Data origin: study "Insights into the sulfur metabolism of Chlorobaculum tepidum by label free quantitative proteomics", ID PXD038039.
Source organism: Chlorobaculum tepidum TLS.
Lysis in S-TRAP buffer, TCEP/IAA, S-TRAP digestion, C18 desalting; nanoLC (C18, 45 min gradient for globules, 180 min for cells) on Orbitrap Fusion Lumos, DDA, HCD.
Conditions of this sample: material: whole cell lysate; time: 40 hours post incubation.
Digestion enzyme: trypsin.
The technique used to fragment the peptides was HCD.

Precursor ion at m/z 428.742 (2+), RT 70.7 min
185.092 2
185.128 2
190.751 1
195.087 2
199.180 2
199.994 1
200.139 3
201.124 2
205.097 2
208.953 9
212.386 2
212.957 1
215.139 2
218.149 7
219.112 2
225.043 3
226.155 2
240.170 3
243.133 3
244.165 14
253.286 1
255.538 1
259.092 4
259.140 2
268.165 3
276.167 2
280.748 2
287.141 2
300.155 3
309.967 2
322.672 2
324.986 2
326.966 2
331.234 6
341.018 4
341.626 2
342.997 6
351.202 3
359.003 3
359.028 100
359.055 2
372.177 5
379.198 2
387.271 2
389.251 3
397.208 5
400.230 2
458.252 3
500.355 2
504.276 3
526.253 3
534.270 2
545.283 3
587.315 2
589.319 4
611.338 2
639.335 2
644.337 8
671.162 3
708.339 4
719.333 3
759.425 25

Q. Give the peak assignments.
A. 218.15: y2+ +AK | 331.23: y3+ +L | 589.32: y5+ +EE | 759.43: y7+ +GI | 268.17: b3+ +PGI | 397.21: b4+ +E | 526.25: b5+ +E | 639.34: b6+ +L | 200.14: y2-H2O+ | 201.12: y2-NH3+ | 379.20: b4-H2O+ | 240.17: a3+ | 611.34: a6+ | 300.16: GIE internal | 372.18: IEE internal

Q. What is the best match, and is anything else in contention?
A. PGIEELAK
Certainty: 0.95

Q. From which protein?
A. DNA-directed RNA polymerase subunit beta (rpoB, Q8KG15), residues 1057 to 1064.